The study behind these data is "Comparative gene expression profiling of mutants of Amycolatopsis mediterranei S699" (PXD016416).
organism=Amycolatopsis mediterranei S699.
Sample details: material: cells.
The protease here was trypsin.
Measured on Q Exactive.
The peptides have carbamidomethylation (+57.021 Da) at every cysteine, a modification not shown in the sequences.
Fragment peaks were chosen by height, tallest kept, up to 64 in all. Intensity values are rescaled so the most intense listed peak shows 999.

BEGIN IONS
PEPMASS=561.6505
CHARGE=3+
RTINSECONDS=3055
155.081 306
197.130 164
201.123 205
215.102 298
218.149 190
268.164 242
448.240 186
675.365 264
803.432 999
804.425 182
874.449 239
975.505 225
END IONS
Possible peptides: {"VDLPGILTAGAINTEAK": "90%"}
Calculated monoisotopic mass: 1681.9251 Da
Matched intensity: 90%
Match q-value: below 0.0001
Order not fixed by the main ion series: V1-D2, L3-L7, G10-A11, I12-N13, T14-E15, A16-K17
Assigned peaks:
218.149,y2
448.240,y4
675.365,y6
803.432,y8
874.449,y9
975.505,y10
215.102,b2
201.123,y2-NH3
155.081,internal-PG
268.164,internal-LPG